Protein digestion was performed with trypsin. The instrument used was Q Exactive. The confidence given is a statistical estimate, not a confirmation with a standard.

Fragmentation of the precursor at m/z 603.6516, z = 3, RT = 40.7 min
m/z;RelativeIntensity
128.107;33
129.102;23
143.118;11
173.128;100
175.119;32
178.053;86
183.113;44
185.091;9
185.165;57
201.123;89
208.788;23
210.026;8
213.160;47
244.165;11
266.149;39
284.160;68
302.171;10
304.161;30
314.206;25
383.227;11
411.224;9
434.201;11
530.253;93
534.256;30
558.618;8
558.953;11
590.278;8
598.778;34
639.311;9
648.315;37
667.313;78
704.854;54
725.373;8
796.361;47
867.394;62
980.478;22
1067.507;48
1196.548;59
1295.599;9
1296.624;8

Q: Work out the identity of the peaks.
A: 175.119 -> y1, 304.161 -> y2, 530.253 -> y4, 667.313 -> y5, 796.361 -> y6, 867.394 -> y7, 434.201 -> y7^2+, 980.478 -> y8, 1067.507 -> y9, 534.256 -> y9^2+, 1196.548 -> y10, 598.778 -> y10^2+, 648.315 -> y11^2+, 704.854 -> y12^2+, 201.123 -> b2, 302.171 -> b3, 639.311 -> y11-H2O^2+, 183.113 -> b2-H2O, 284.160 -> b3-H2O, 383.227 -> b4-H2O, 173.128 -> a2, 185.165 -> VL-CO internal, 213.160 -> VL internal, 314.206 -> TVL internal

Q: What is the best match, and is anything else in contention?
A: VTTVLVESLAEHPEER
ID confidence: 99%